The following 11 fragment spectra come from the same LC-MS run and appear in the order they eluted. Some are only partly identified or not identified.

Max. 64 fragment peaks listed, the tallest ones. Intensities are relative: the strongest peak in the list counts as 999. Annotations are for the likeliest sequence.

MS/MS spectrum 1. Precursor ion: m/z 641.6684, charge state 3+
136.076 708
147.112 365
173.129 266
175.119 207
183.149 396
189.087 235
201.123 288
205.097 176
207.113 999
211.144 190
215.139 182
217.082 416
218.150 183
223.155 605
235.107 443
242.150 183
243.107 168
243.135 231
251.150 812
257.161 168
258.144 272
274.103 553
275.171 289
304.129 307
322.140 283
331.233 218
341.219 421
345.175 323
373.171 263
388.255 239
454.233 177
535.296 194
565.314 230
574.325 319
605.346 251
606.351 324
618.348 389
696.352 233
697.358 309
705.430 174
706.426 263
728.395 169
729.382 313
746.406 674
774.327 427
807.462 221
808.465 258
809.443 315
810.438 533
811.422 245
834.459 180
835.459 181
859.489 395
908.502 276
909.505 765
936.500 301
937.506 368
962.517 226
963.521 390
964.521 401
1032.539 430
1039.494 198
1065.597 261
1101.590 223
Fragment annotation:
y1	147.112
y2	218.150
y3	331.233
y6	706.426
y7	807.462
y8	936.500
b7	774.327
y2-NH3	201.123
y10-NH3++	565.314
y7 M+1	808.465
y8 M+1	937.506
Suggested sequence: NKEGESEPLETDFILAK picked at isotope +3
Estimated probability: 75%
Other possibilities: none of these - 25%

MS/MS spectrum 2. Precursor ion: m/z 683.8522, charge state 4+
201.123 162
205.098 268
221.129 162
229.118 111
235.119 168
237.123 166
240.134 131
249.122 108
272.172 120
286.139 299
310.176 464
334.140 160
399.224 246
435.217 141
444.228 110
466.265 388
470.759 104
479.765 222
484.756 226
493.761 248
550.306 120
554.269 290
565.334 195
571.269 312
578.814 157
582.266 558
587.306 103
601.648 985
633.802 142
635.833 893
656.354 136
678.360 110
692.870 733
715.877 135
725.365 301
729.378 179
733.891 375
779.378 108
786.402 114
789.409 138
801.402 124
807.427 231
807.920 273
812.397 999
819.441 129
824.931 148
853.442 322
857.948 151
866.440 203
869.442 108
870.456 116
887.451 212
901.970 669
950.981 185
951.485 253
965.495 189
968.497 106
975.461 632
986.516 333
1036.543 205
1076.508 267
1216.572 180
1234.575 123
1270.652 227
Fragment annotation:
y2	310.176
y4	466.265
y5	565.334
y6	725.365
y7	812.397
y8	975.461
y9	1076.508
y11	1234.575
b6	729.378
b7	786.402
b8	887.451
b8++	444.228
b9	986.516
b9++	493.761
b10++	550.306
b11++	578.814
b13++	692.870
y11-H2O	1216.572
y14-H2O++	779.378
b2-H2O	240.134
b8-H2O	869.442
b8-H2O++	435.217
b9-H2O	968.497
b9-H2O++	484.756
b16-H2O++	819.441
b17-NH3++	870.456
internal TV	201.123
internal EV	229.118
internal EVG	286.139
internal IGID	399.224
Suggested sequence: KEKDEVGTVIGIDLGTTYSC[Carbamidomethyl]VGVYK picked at isotope +1
Estimated probability: 99%
Bonds covered: 15 of 24; From protein: Endoplasmic reticulum chaperone BIP (PSYICH_LOCUS7878, A0A9P0CZ49)

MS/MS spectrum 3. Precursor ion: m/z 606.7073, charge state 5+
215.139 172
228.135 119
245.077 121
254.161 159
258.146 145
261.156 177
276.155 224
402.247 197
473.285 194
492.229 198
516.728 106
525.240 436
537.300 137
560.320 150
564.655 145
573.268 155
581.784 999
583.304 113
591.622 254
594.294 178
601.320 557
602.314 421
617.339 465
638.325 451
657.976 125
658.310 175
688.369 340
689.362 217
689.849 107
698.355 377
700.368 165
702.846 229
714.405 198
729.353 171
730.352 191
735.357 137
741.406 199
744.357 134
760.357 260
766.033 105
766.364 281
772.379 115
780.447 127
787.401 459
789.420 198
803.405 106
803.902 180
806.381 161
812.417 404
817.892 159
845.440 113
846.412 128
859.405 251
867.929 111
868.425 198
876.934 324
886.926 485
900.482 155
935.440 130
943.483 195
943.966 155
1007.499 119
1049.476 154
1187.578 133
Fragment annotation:
y2	276.155
y4	492.229
y6	735.357
y7	806.381
y8	935.440
y9	1049.476
y9++	525.240
y10++	581.784
y11++	638.325
y12++	702.846
y13++	760.357
y17+++	657.976
y19+++	729.353
b5	601.320
b6	714.405
b12++	698.355
b14++	812.417
b15++	876.934
y2-H2O	258.146
y9-NH3++	516.728
y10-NH3++	573.268
b5-H2O	583.304
b12-H2O++	689.362
b12-NH3++	689.849
b14-H2O++	803.405
b14-NH3++	803.902
b15-H2O++	867.929
b15-NH3++	868.425
internal TL	215.139
internal LN	228.135
internal DE	245.077
y17+++ M+1	658.310
Suggested sequence: KLETELQTLHSDLDELLNEAKN[Deamidated]SEEK picked at isotope +2
Estimated probability: 90%
Bonds covered: 15 of 25; From protein: Myosin heavy chain, muscle (PSYICH_LOCUS1747, A0A9P0CBR1)

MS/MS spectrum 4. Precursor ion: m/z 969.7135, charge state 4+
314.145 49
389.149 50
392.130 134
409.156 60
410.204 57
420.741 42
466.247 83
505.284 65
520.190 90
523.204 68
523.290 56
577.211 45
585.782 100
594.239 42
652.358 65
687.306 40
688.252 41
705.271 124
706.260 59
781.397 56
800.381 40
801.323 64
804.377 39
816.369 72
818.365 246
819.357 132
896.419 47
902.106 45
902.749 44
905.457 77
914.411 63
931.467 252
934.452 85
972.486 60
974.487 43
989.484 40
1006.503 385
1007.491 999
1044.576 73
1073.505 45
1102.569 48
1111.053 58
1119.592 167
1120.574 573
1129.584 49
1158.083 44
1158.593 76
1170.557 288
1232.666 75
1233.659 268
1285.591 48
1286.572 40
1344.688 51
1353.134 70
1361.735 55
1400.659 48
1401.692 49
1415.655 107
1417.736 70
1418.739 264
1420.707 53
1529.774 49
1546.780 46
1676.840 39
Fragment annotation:
y5	816.369
y8	1073.505
y9	1170.557
y9++	585.782
y11	1400.659
y24++	1415.655
b8	931.467
b8++	466.247
b9	1044.576
b11	1158.593
b13	1420.707
b24+++	902.106
b25+++	934.452
b7-H2O	800.381
Suggested sequence: RPFGISC[Carbamidomethyl]LIGGFDDDGKPHLYQTEPSGIYYEWR picked at isotope +2
Estimated probability: 70%
Other possibilities: RPFGISC[Carbamidomethyl]LIGGFDDDGKPHLYQ[Deamidated]TEPSGIYYEWR picked at isotope +1 - 15%; none of these - 15%
A deamidated peptide is hard to tell from a heavier isotope of the unmodified one.
From protein: Proteasome subunit alpha type (PSYICH_LOCUS9129, A0A9P0CYY3)

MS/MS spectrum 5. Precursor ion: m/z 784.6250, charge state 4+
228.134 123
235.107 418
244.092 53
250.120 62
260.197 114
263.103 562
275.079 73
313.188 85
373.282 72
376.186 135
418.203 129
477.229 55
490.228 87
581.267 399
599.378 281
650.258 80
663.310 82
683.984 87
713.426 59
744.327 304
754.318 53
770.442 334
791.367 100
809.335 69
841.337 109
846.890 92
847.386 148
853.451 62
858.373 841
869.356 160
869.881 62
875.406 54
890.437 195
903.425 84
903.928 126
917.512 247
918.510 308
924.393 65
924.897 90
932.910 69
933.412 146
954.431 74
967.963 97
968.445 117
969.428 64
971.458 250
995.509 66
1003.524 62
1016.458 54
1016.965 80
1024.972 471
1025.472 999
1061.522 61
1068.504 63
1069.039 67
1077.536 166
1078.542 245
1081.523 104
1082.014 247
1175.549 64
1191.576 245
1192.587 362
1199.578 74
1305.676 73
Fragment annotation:
y3	418.203
y4	581.267
y5	744.327
y6	858.373
y7	971.458
y9	1199.578
b3	313.188
b15++	846.890
b16++	903.425
b18++	1024.972
b19++	1081.523
y6-NH3	841.337
y7-NH3	954.431
y7-H2O++	477.229
b18-NH3++	1016.458
b15++ M+1	847.386
b16++ M+1	903.928
b18-NH3++ M+1	1016.965
b18++ M+1	1025.472
Suggested sequence: LAQMC[Carbamidomethyl]GMHIVVHADELQDLINYYQDR picked at isotope +3
Estimated probability: 90%
Bonds covered: 10 of 25; From protein: Clathrin heavy chain (PSYICH_LOCUS11920, A0A9P0GDL2)

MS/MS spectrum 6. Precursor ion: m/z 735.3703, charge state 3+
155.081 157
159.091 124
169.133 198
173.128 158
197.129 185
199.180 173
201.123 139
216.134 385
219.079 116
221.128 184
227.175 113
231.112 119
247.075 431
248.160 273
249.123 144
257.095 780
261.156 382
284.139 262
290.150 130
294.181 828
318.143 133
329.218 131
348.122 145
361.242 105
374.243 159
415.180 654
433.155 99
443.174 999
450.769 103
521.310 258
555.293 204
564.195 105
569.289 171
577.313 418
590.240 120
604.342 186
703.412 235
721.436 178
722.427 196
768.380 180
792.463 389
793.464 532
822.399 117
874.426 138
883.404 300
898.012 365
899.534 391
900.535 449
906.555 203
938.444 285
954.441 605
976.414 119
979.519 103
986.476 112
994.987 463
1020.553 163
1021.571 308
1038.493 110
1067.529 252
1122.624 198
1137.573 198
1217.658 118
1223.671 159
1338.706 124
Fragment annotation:
y2	248.160
y3	361.242
y6	768.380
y7	883.404
y8	954.441
y9	1067.529
y16++	938.444
y17++	994.987
b2	216.134
b3	329.218
b10	1137.573
b10++	569.289
y17-NH3++	986.476
Suggested sequence: SKIEQELSTVIADYDEITK with a sodium ion in place of a proton (+21.982 Da) (unlocalised)
Estimated probability: 90%
From protein: Paramyosin (PSYICH_LOCUS13448, A0A9P0GES1)

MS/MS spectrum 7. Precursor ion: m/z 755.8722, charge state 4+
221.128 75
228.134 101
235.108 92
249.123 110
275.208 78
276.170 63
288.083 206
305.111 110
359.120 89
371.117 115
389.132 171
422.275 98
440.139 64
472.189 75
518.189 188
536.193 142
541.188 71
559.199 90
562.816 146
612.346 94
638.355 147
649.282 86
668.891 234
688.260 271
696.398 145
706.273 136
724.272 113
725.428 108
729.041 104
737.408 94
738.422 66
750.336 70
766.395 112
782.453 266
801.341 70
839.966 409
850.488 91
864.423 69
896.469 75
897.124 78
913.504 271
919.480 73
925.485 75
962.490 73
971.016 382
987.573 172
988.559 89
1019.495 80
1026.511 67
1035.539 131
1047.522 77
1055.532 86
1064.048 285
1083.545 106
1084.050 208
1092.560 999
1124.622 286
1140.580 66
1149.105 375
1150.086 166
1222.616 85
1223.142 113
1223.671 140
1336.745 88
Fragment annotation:
y2	275.208
y3	422.275
y5	638.355
y6	737.408
y7	850.488
y8	987.573
y9	1124.622
y9++	562.816
y10	1223.671
y10++	612.346
y11++	668.891
y12++	725.428
y13++	782.453
y14++	839.966
y15++	913.504
y16++	971.016
y17++	1035.539
y18++	1064.048
y19++	1092.560
y20++	1149.105
y20+++	766.395
y21++	1222.616
b7	724.272
y16-NH3++	962.490
y18-NH3++	1055.532
y19-H2O++	1083.545
y19-NH3++	1084.050
y20-NH3++	1140.580
b6-H2O	559.199
b7-H2O	706.273
internal TF-CO	221.128
internal NI	228.134
internal TF	249.123
internal FK	276.170
internal N[Deamidated]GD	288.083
internal GGED	359.120
internal TN[Deamidated]GD	389.132
Suggested sequence: STN[Deamidated]GDTFLGGEDFDNILVHHLVSEFKK
Estimated probability: 90%
Bonds covered: 19 of 26; From protein: Heat shock 70 kDa protein cognate 5 (PSYICH_LOCUS1423, A0A9P0G7L8)

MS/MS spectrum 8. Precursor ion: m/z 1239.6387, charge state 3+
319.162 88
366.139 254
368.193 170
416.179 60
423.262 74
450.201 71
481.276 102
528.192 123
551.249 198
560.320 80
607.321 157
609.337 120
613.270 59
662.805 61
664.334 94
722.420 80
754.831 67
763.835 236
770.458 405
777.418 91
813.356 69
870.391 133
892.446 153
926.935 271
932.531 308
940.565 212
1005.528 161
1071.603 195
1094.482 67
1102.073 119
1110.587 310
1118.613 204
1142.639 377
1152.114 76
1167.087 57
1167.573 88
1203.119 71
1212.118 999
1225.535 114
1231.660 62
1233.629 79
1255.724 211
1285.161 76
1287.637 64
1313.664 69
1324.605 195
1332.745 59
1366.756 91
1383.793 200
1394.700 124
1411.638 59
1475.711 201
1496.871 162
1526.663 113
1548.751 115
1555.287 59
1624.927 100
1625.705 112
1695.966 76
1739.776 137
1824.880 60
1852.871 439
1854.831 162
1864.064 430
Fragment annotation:
y3	423.262
y4	560.320
y6	770.458
y8	940.565
y9	1071.603
y10	1142.639
y11	1255.724
y12	1383.793
y13	1496.871
y14	1624.927
y15	1695.966
y17	1864.064
y17++	932.531
y28++	1555.287
b5	607.321
b10	1225.535
b10++	613.270
b11	1324.605
b11++	662.805
b12	1411.638
b13	1526.663
b13++	763.835
b15	1739.776
b15++	870.391
b16	1852.871
b16++	926.935
b23++	1287.637
y12-NH3	1366.756
b13-H2O++	754.831
precursor-NH3+++	1233.629
internal PAAQ	368.193
internal SDVN	416.179
internal PAAQL	481.276
internal PAAQLQ	609.337
Suggested sequence: LQVEHPC[Carbamidomethyl]TEMVSDVNLPAAQLQIAMGLPLHYIK picked at isotope +1
Estimated probability: 99%
Bonds covered: 18 of 32; From protein: Acetyl-CoA carboxylase (PSYICH_LOCUS350, A0A9P0CJ11)

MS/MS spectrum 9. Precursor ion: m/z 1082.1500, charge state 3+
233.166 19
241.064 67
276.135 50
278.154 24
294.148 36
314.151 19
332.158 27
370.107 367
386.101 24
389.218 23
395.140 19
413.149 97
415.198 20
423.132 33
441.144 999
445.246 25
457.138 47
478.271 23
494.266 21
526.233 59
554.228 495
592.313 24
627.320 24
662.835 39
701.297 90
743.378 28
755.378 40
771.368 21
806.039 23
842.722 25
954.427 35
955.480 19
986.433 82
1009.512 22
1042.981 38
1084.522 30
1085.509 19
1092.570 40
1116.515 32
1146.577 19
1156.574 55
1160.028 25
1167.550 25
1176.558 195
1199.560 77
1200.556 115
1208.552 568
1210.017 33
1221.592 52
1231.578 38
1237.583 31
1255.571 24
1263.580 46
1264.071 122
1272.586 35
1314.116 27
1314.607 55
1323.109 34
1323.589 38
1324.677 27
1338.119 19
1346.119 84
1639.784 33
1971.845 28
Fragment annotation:
y2	278.154
y4	478.271
y5	592.313
y6	755.378
y9	1084.522
y10	1221.592
y17	1971.845
y17++	986.433
y18++	1042.981
y19++	1116.515
y20++	1160.028
y21++	1208.552
y22++	1272.586
y23++	1346.119
b2	241.064
b3	370.107
b4	441.144
b5	554.228
b6	701.297
y21-CH4SO++	1176.558
y21-H2O++	1199.560
y22-H2O++	1263.580
y22-NH3++	1264.071
y23-CH4SO++	1314.116
b4-H2O	423.132
b11-H2O	1255.571
a4	413.149
a5	526.233
internal FQ	276.135
internal PSF-H2O	314.151
internal PSF	332.158
internal LFQ	389.218
internal PSFL	445.246
y23-CH4SO++ M+1	1314.607
Suggested sequence: C[Pyro-carbamidomethyl]PEALFQPSFLGM[Oxidation]ESC[Carbamidomethyl]GIHETVYNSIMK
Estimated probability: 75%
Other possibilities: none of these - 25%

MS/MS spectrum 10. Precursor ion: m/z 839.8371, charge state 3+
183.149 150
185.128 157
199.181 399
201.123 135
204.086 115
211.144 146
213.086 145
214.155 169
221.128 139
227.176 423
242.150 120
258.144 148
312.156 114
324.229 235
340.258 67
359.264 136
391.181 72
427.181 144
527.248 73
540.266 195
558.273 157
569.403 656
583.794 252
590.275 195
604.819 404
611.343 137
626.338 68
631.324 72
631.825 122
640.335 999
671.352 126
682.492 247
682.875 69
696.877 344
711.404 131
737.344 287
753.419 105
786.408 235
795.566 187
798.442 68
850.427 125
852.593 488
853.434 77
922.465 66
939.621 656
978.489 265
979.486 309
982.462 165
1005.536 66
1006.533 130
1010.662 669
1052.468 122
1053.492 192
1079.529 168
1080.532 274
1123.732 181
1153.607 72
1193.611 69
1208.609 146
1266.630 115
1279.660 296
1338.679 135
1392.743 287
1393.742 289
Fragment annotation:
y3	359.264
y5	569.403
y6	682.492
y7	795.566
y8	852.593
y9	939.621
y10	1010.662
y11	1123.732
b2	227.176
b7	786.408
b11	1208.609
b11++	604.819
b12	1279.660
b12++	640.335
b13	1392.743
b13++	696.877
b14++	753.419
b12-H2O++	631.324
b12-NH3++	631.825
a2	199.181
internal PI-CO	183.149
internal AL	185.128
internal LS	201.123
internal PI	211.144
internal SGI	258.144
internal ILP	324.229
b13 M+1	1393.742
Suggested sequence: LLSSDRNPPIDALIASGILPILVK picked at isotope +2
Estimated probability: 99%
Bonds covered: 12 of 23; From protein: Importin subunit alpha (PSYICH_LOCUS13684, A0A9P0GFE4)

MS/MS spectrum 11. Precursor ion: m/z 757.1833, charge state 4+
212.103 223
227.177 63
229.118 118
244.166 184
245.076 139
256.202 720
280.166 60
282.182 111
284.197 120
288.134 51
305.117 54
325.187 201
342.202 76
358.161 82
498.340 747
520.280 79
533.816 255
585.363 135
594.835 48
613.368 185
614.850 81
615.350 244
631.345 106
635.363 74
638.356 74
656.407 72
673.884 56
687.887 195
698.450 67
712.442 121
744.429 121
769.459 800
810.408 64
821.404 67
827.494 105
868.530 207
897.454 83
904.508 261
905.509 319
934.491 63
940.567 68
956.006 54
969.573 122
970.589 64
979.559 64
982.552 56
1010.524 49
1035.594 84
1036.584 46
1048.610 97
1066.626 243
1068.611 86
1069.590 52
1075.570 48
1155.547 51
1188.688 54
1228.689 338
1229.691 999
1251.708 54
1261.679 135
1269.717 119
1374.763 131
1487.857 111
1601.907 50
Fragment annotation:
y4	498.340
y5	613.368
y6	712.442
y7	769.459
y8	868.530
y9	969.573
y10	1066.626
y10++	533.816
b7	656.407
b10	1035.594
b12	1261.679
b12++	631.345
b13	1374.763
b13++	687.887
b14	1487.857
b14++	744.429
b18++	979.559
y10-H2O	1048.610
b3-H2O	282.182
b20-H2O++	1069.590
internal ILD	342.202
internal LDE	358.161
Suggested sequence: VSLAATLLHEPELLILDEPTVGVDPLLR picked at isotope +2
Estimated probability: 90%
Bonds covered: 12 of 27; From protein: ABC transporter domain-containing protein (PSYICH_LOCUS1086, A0A9P0CH90)

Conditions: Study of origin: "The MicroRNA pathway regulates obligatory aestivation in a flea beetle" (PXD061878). Sample species: Psylliodes chrysocephalus. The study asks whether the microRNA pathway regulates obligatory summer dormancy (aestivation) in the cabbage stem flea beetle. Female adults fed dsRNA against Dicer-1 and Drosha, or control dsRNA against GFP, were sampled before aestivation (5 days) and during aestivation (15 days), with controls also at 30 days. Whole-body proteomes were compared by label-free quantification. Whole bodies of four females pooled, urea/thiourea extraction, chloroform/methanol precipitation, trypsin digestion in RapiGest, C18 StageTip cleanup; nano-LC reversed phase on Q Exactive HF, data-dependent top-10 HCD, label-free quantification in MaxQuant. Conditions of this sample: material: whole body, adult females (pool of 4). The proteins were cleaved with trypsin. Fragmentation was done with HCD.